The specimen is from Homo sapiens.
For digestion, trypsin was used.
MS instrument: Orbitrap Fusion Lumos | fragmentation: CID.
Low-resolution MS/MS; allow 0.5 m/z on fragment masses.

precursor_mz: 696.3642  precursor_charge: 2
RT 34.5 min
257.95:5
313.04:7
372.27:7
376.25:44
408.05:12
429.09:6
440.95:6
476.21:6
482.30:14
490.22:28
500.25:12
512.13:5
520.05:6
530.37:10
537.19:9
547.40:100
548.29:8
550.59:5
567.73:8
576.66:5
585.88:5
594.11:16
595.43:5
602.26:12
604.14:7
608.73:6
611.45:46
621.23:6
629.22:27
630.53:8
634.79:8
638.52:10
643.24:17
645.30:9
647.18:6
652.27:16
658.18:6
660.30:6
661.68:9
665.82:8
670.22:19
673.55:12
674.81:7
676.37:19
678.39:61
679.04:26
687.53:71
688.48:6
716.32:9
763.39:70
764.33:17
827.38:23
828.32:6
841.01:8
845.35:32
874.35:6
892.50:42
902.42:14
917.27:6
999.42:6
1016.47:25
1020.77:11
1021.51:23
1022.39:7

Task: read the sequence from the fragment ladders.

With a charge of 2+, the precursor at m/z 696.3642 amounts to 1390.714 Da as a neutral molecule.

Here is the y series, read from the C-terminus and starting from water plus a proton (19.018):
y1 376.25: +357.23 = K(+229.16)
y2 490.22: +113.97 = N
y3 547.40: +57.18 = G
y4 676.37: +128.97 = E
y5 763.39: +87.02 = S
y6 892.50: +129.11 = E
y7 1021.51: +129.01 = E
Step from the last y ion to MH+: 370.21 = an unresolved gap

b series, read from the N-terminus, beginning at a proton (1.007):
b(n) 500.25: +499.24 = an unresolved gap
b(n) 629.22: +128.97 = E
b(n) 716.32: +87.10 = S
b(n) 845.35: +129.03 = E
b(n) 902.42: +57.07 = G
b(n) 1016.47: +114.05 = N
Whole peptide (MH+, less water) minus the last b ion: 357.24 = K(+229.16)

What the steps support is [370.21]EESEGNK(+229.16); they leave the rest open.

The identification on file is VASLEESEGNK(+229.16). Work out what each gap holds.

370.21 = VASL (calculated 370.222)
Calculated mass 1390.714 Da; observed 1390.714 Da.

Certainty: near certain
Matched peaks:
y3	547.40
prec-H2O++	687.53
y5	763.39
y9++	611.45
y1	376.25
y6	892.50
b8	845.35
y2	490.22
b6	629.22
b10	1016.47
b8-H2O	827.38
y7	1021.51
y4	676.37
y5 isotope	764.33
b5-H2O	482.30
b9	902.42
b5	500.25
y3-NH3	530.37
b7	716.32
y8++	567.73
y3 isotope	548.29
y7 isotope	1022.39
b8-H2O isotope	828.32
b10-NH3	999.42